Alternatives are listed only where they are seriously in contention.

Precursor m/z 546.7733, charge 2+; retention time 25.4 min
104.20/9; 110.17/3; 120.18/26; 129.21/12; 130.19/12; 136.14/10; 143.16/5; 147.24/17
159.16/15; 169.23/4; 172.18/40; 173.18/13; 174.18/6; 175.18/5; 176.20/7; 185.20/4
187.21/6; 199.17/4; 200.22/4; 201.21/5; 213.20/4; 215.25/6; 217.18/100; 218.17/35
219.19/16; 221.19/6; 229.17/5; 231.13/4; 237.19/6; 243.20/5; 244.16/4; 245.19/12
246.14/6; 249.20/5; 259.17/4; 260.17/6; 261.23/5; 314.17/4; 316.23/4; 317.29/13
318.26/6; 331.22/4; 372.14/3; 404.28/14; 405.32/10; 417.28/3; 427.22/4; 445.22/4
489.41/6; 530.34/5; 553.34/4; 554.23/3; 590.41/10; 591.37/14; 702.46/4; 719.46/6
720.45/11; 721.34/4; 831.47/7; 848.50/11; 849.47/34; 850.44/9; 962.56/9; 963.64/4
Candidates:
1. MIEEWSGIK (99%)
Error: -0.1 ppm; Protein match: ATP synthase F(0) complex subunit e, mitochondrial (551861, A0A7M7RB51); Protein positions: 75-83; Protein's organism: Apis mellifera; Order not shown by the fragments: M1-I2
What each peak is: 129.21 [y1-H2O]; 130.19 [y1-NH3]; 147.24 [y1]; 159.16 [imm(W)]; 217.18 [a2]; 243.20 [y2-NH3]; 245.19 [b2]; 260.17 [y2]; 317.29 [y3]; 404.28 [y4]; 590.41 [y5]; 702.46 [y6-NH3]; 719.46 [y6]; 831.47 [y7-NH3]; 848.50 [y7]

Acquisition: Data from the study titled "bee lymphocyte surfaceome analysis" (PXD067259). The sample derives from Apis mellifera. The study maps the cell surface proteome (surfaceome) of honey bee hemocytes to catalogue proteins that mediate immune cell interactions. Hemocytes were shaved with trypsin to release surface peptides, which were analysed by shotgun proteomics alongside transcriptomics. Experimental condition: material: hemocytes; extract: cell-surface tryptic shaving peptides. Protein digestion was performed with trypsin. Fragmentation by HCD; spectra measured on Orbitrap Exploris 240. MS2 resolution: low (0.5 m/z tolerance).